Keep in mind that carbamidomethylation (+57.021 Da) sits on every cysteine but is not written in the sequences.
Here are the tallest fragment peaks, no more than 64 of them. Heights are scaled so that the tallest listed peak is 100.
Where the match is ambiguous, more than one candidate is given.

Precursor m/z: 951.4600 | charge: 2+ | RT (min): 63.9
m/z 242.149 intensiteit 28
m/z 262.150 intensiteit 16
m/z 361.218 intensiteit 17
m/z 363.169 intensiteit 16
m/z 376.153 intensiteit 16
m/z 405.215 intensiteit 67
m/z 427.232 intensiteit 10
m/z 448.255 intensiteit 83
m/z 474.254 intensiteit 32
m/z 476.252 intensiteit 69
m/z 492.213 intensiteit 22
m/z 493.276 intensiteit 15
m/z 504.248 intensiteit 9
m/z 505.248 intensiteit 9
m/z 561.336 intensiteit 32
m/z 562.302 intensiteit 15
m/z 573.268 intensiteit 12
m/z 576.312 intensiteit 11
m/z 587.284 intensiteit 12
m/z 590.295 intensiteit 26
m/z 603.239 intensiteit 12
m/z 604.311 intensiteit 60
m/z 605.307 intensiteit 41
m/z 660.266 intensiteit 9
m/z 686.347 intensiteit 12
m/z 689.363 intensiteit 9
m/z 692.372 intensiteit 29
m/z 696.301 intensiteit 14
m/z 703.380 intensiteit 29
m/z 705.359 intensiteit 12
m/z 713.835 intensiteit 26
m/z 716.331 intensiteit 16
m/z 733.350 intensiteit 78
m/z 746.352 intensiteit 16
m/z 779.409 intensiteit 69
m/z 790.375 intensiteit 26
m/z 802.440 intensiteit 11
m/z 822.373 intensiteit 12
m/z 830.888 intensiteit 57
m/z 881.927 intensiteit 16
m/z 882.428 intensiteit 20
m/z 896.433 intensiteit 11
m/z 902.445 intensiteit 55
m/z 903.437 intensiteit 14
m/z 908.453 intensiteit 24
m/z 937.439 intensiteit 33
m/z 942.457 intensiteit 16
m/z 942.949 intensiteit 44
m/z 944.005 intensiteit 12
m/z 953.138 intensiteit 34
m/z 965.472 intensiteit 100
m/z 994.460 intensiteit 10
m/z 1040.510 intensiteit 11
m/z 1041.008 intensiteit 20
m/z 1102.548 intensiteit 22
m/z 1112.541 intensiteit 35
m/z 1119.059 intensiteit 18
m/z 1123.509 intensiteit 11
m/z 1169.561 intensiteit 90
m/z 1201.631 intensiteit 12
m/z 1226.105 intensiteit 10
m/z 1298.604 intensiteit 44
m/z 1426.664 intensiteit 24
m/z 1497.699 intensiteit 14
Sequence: LQYAQEGFGESM[+15.9949]LAVSR [99%]
Modified residues: oxidation on M12; Molecular formula: C82H128N22O28S; Calculated mass: 1900.8989 Da; Error: +3.4 ppm; Explained intensity: 65%; Bonds covered: 12 of 16; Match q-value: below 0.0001; Observed mass: 1900.905 Da
Fragment ions: 242.149 = b2; 262.150 = y2; 361.218 = y3; 363.169 = int. QYA; 405.215 = b3; 448.255 = a4; 476.252 = b4; 576.312 = a5; 587.284 = b5-NH3; 604.311 = b5; 692.372 = y6; 705.359 = a6; 713.835 = y13(2+); 716.331 = b6-NH3; 733.350 = b6; 779.409 = y7; 790.375 = b7; 822.373 = y15-NH3(2+); 830.888 = y15(2+); 908.453 = y8; 937.439 = b8; 942.457 = p-H2O(2+); 942.949 = p-NH3(2+); 965.472 = y9; 994.460 = b9; 1112.541 = y10; 1123.509 = b10; 1169.561 = y11; 1298.604 = y12; 1426.664 = y13; 1497.699 = y14

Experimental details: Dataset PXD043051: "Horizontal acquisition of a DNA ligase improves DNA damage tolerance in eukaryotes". Sample origin: Adineta vaga. Conditions of this sample: material: whole animal soluble protein extract. Digestion protease: trypsin. Data were collected on timsTOF Pro.